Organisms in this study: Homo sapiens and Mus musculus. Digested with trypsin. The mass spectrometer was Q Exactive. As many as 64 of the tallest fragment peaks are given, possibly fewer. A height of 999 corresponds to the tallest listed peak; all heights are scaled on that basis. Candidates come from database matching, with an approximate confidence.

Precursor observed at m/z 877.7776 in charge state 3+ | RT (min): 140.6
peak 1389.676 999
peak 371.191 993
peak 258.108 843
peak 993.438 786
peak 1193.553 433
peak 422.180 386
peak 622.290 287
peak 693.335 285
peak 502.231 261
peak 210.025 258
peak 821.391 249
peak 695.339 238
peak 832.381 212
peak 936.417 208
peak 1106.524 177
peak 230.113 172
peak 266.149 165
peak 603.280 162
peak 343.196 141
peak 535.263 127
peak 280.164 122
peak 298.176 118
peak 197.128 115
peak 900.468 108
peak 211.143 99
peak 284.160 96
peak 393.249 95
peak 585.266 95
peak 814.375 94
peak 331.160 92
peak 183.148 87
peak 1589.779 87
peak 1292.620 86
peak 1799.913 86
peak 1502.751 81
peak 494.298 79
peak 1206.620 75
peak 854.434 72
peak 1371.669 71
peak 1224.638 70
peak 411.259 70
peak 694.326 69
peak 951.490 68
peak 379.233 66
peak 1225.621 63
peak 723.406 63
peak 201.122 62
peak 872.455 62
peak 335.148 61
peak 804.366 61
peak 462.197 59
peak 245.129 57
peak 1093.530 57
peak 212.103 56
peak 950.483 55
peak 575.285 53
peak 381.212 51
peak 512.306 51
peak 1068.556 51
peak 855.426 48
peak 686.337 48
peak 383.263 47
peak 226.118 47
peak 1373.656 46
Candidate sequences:
  [+43.0058]-DVLMTQTPLSLPVSLGDQASISC[+57.0215]R (90%)
Modified residues: carbamylation on the N-terminus and carbamidomethylation on C23; Calculated mass: 2630.3044 Da; Cleavages seen: 19 of 23; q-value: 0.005; Order not fixed by the main ion series: D1-V2, Q6-T7, P8-L9, C23-R24
Peak labels:
peak 1389.676 999 "y13"
peak 371.191 993 "b3"
peak 258.108 843 "b2"
peak 993.438 786 "y9"
peak 1193.553 433 "y11"
peak 422.180 386 "y3"
peak 622.290 287 "y5"
peak 693.335 285 "y6"
peak 502.231 261 "b4"
peak 210.025 258 "none"
peak 821.391 249 "y7"
peak 695.339 238 "y13++"
peak 832.381 212 "b7"
peak 936.417 208 "y8"
peak 1106.524 177 "y10"
peak 230.113 172 "a2"
peak 266.149 165 "int PVS-H2O"
peak 603.280 162 "b5"
peak 343.196 141 "a3"
peak 535.263 127 "y4"
peak 280.164 122 "int PLS-H2O"
peak 298.176 118 "int PLS"
peak 197.128 115 "int PV"
peak 900.468 108 "y17++"
peak 211.143 99 "int PL"
peak 284.160 96 "int PVS"
peak 393.249 95 "none"
peak 585.266 95 "b5-H2O"
peak 814.375 94 "b7-H2O"
peak 331.160 92 "int TQT"
peak 183.148 87 "int PL-CO"
peak 1589.779 87 "y15"
peak 1292.620 86 "y12"
peak 1799.913 86 "y17"
peak 1502.751 81 "y14"
peak 494.298 79 "none"
peak 1206.620 75 "none"
peak 854.434 72 "none"
peak 1371.669 71 "y13-H2O"
peak 1224.638 70 "none"
peak 411.259 70 "int PLSL"
peak 694.326 69 "none"
peak 951.490 68 "none"
peak 379.233 66 "none"
peak 1225.621 63 "none"
peak 723.406 63 "none"
peak 201.122 62 "int LS"
peak 872.455 62 "none"
peak 335.148 61 "y2"
peak 804.366 61 "y7-NH3"
peak 462.197 59 "int MTQT"
peak 245.129 57 "int LM"
peak 1093.530 57 "none"
peak 212.103 56 "none"
peak 950.483 55 "none"
peak 575.285 53 "a5"
peak 381.212 51 "none"
peak 512.306 51 "none"
peak 1068.556 51 "none"
peak 855.426 48 "none"
peak 686.337 48 "y13-H2O++"
peak 383.263 47 "none"
peak 226.118 47 "none"
peak 1373.656 46 "none"